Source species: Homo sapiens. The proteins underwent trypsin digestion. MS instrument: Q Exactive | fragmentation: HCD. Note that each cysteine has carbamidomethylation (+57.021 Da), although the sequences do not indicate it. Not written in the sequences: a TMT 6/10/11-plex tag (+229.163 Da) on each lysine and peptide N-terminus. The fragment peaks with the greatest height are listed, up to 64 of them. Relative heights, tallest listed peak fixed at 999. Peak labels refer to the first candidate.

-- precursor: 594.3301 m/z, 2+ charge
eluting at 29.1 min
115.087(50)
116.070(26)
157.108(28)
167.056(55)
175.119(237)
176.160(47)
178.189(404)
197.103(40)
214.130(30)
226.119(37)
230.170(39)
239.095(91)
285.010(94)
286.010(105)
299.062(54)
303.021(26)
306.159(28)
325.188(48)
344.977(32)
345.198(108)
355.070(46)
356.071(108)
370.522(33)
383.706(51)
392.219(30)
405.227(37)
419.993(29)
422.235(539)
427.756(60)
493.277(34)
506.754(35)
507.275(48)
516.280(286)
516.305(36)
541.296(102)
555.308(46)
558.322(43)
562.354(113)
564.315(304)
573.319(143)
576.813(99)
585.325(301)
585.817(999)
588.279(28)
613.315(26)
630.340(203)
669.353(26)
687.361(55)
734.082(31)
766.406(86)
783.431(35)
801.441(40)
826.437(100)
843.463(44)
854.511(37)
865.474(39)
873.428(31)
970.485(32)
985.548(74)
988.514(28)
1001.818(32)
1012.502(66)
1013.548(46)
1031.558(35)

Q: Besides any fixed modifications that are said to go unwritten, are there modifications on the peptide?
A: No modification to report.

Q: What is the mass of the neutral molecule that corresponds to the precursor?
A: Mass (neutral) 1186.646 Da, computed as (m/z − 1.00728) × 2.

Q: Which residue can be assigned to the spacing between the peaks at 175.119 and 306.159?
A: Subtraction gives 131.040, which matches the residue mass of methionine (M) (131.040).

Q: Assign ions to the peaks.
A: 585.82 parent-NH3++; 422.24 y7++; 585.33 parent-H2O++; 175.12 y1; 630.34 y5; 345.20 b1; 541.30 b3-NH3; 826.44 y7-NH3; 766.41 b5-NH3; 985.55 a7; 383.71 b5-NH3++; 507.28 b7++; 325.19 internal PQV; 1013.55 b7; 843.46 y7; 558.32 b3; 865.47 b6-NH3; 230.17 whole tag; 226.12 internal PQ; 405.23 y3; 783.43 b5; 214.13 internal GR; 392.22 b5++; 306.16 y2; 157.11 y1-H2O; 613.32 y5-NH3

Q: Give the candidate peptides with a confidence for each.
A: DGRPQVMR (confidence 0.95)

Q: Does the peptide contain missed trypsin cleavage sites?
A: There are none.

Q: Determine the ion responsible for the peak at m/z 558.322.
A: It is b3 at m/z 558.322: the first 3 residues (DGR), charge 1+.

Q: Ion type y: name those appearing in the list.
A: y1, y2, y3, y5 and y7.

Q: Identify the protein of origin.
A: Tenascin-X (TNXB, P22105), residues 2774 to 2781.